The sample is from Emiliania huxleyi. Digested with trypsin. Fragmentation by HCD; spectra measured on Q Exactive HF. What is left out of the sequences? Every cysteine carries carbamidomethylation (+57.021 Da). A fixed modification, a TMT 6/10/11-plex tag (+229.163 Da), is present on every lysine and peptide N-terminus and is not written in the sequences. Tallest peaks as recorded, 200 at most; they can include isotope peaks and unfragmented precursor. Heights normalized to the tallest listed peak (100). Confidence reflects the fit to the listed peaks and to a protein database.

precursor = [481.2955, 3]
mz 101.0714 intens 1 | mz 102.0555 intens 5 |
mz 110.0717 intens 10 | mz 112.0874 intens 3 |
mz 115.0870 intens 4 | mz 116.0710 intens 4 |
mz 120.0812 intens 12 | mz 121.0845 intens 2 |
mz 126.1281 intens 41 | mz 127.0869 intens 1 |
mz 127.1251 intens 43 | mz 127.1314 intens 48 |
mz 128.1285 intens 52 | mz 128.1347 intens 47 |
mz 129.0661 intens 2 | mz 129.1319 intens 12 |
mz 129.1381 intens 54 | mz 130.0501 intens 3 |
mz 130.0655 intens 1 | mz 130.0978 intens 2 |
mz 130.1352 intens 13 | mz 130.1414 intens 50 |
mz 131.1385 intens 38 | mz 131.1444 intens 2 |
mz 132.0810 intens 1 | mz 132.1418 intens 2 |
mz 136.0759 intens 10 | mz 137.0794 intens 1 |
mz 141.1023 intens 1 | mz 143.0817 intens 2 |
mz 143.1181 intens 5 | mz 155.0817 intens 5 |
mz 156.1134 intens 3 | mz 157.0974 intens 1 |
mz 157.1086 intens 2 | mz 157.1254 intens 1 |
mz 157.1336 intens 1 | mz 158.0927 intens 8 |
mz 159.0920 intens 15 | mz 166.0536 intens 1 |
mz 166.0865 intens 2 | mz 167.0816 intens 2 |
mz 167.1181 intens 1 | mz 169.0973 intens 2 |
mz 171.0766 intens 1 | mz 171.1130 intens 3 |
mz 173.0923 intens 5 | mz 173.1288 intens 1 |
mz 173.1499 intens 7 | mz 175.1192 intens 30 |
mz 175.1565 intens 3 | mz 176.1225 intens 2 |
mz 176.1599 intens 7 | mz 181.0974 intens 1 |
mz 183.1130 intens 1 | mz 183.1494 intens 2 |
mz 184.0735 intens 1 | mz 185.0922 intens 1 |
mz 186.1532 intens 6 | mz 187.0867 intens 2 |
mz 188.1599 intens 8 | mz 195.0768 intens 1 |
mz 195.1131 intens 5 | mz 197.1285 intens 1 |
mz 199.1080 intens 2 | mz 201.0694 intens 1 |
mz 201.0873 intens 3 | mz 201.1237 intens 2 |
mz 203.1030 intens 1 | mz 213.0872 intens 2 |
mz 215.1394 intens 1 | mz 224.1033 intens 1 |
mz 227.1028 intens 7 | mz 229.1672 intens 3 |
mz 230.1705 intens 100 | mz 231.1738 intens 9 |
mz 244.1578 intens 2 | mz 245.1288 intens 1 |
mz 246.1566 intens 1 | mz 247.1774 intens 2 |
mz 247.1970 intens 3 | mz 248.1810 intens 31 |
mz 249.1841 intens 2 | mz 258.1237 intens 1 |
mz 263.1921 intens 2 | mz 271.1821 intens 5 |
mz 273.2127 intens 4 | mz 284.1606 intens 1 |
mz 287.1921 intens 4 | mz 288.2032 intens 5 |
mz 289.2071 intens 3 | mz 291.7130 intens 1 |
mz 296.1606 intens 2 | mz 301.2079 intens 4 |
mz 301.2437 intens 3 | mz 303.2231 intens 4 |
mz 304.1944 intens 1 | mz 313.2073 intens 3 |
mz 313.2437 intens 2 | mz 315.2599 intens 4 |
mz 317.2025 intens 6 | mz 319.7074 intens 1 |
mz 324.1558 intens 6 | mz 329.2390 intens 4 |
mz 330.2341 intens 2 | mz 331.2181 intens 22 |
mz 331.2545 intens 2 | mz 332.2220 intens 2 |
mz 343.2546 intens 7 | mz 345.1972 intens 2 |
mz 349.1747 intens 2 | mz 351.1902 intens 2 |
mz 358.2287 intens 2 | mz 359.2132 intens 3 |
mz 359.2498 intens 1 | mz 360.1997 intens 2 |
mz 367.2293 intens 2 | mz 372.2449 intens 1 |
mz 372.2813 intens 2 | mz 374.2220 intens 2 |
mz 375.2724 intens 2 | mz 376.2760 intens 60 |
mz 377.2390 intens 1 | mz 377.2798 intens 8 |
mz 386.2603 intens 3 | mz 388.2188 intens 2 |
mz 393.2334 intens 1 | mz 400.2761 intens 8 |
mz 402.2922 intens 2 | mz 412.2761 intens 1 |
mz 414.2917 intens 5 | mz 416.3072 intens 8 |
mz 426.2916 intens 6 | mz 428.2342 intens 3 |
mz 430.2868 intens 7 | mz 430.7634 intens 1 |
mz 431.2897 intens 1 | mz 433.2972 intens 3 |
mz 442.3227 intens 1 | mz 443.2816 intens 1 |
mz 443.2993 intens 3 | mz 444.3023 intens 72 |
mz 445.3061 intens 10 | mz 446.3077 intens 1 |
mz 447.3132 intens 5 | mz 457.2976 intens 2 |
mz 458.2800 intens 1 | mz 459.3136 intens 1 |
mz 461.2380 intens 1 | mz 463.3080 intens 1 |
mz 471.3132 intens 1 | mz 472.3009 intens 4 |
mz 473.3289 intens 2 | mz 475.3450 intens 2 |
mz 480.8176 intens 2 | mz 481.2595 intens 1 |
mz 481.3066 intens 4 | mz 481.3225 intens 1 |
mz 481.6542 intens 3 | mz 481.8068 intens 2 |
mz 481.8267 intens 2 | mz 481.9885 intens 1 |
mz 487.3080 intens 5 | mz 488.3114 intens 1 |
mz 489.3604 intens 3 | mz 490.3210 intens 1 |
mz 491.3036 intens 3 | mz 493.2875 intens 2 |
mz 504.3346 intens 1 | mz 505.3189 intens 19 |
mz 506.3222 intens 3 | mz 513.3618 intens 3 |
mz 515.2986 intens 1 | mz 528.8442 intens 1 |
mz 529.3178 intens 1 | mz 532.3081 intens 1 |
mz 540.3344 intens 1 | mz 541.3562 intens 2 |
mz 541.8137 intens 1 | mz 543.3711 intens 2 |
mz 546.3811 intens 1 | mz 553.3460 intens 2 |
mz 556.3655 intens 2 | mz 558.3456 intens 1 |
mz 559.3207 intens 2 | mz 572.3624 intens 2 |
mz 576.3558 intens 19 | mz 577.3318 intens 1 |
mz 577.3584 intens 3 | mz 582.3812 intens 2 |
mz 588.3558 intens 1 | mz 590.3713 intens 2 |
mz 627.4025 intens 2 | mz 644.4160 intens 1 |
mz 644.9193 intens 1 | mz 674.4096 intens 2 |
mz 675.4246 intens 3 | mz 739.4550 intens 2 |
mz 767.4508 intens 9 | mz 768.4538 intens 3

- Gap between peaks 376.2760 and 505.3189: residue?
  Gap of 129.0429 observed, consistent with residue mass 129.0426 for glutamate (E).

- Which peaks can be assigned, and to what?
  376.2760 = y1 +K, 505.3189 = y2 +E, 576.3558 = y3 +A, 675.4246 = y4 +V, 331.2181 = b1 +T, 444.3023 = b2 +L, 541.3562 = b3 +P, 767.4508 = b5 +PE, 359.2498 = y1-NH3, 487.3080 = y2-H2O, 244.1578 = y2-H2O^2+, 558.3456 = y3-H2O, 426.2916 = b2-H2O, 303.2231 = a1, 416.3072 = a2, 513.3618 = a3, 739.4550 = a5, 324.1558 = internal-PPE, 102.0555 = immonium E, 230.1705 = cleaved tag, 126.1281 = reporter, 127.1251 = reporter, 127.1314 = reporter, 128.1285 = reporter, 128.1347 = reporter, 129.1319 = reporter, 129.1381 = reporter, 130.1352 = reporter, 130.1414 = reporter, 131.1385 = reporter, 131.1444 = reporter, 132.1418 = reporter 13C, 231.1738 = cleaved tag 13C, 332.2220 = b1 13C, 377.2798 = y1 13C, 445.3061 = b2 13C, 446.3077 = b2 13C2, 488.3114 = y2-H2O 13C, 506.3222 = y2 13C, 577.3584 = y3 13C, 768.4538 = b5 13C

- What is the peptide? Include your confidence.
  TLPPEVAEK, secure, 99%

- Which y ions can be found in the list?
  y1, y2, y3 and y4.

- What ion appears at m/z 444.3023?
  m/z 444.3023 is b2: the first 2 residues (TL), charge 1+.